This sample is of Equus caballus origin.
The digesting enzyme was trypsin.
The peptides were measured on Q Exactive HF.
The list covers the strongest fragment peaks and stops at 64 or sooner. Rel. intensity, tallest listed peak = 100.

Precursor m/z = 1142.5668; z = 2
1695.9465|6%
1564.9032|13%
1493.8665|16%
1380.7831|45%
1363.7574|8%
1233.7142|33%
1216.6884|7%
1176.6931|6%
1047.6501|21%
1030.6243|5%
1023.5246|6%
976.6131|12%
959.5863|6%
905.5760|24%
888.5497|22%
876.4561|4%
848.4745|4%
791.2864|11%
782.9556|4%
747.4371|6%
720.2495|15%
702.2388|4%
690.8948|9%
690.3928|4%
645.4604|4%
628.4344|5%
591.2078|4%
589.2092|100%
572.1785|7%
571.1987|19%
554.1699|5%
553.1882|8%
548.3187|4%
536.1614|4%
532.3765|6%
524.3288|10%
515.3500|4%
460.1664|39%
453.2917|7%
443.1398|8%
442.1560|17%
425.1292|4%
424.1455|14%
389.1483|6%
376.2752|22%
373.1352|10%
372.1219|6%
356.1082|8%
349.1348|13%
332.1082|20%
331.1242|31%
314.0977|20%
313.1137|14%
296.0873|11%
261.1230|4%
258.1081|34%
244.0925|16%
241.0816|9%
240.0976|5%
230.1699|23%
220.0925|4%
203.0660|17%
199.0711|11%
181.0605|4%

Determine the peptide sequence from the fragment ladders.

For the precursor at m/z 1142.5668 in charge state 2+, the neutral mass is 2283.119 Da.

y series, C-terminal residue first, counted from water plus a proton (19.018):
y1 376.2752: +357.2574 = K(+229.16)
y2 532.3765: +156.1013 = R
y3 645.4604: +113.0839 = L/I
y5 905.5760: +260.1156 = a gap (could be L/I + M(+15.99), or P + Y, in either order)
y6 976.6131: +71.0371 = A
y7 1047.6501: +71.0370 = A
y8 1176.6931: +129.0430 = E
y9 1233.7142: +57.0211 = G
y10 1380.7831: +147.0689 = F
y11 1493.8665: +113.0834 = L/I
y12 1564.9032: +71.0367 = A
y13 1695.9465: +131.0433 = M
Last y -> MH+ (whole peptide): 588.18 = an unresolved gap

b ladder, starting at 1.007 for a proton, read from the N-terminus:
b ion 332.1082: +331.1009 = an unresolved gap
b ion 460.1664: +128.0582 = Q
b ion 589.2092: +129.0428 = E
b ion 720.2495: +131.0403 = M
b ion 791.2864: +71.0369 = A

So far the sequence reads [331.1009]QEMALFGEAA[260.1156]LRK(+229.16), with masses in place of the unread parts. Any L could be I.

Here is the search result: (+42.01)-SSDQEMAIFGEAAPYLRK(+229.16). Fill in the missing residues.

Gap 331.1009 -> (+42.01)-SSD (331.102)
Gap 260.1156 -> PY (260.116)
The whole peptide comes to 2283.141 Da, against 2283.119 measured.

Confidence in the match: confident, 99%
Peak assignments:
mz,ion
589.2092,b5
1380.7831,y10
460.1664,b4
258.1081,QE internal
1233.7142,y9
331.1242,SDQ internal
905.5760,y5
230.1699,whole tag
888.5497,y5-NH3
376.2752,y1
1047.6501,y7
314.0977,b3-H2O
332.1082,b3
571.1987,b5-H2O
442.1560,b4-H2O
203.0660,SD internal
1493.8665,y11
244.0925,DQ internal
720.2495,b6
313.1137,SDQ-H2O internal
1564.9032,y12
976.6131,y6
791.2864,b7
199.0711,b2-H2O
373.1352,DQE internal
690.8948,y10(2+)
443.1398,b4-NH3
1363.7574,y10-NH3
1216.6884,y9-NH3
572.1785,b5-NH3
959.5863,y6-NH3
532.3765,y2
389.1483,QEM internal
747.4371,y11(2+)
1176.6931,y8
1695.9465,y13
1030.6243,y7-NH3
628.4344,y3-NH3
240.0976,QE-H2O internal
782.9556,y12(2+)
515.3500,y2-NH3
702.2388,b6-H2O
261.1230,PY internal
848.4745,y13(2+)
645.4604,y3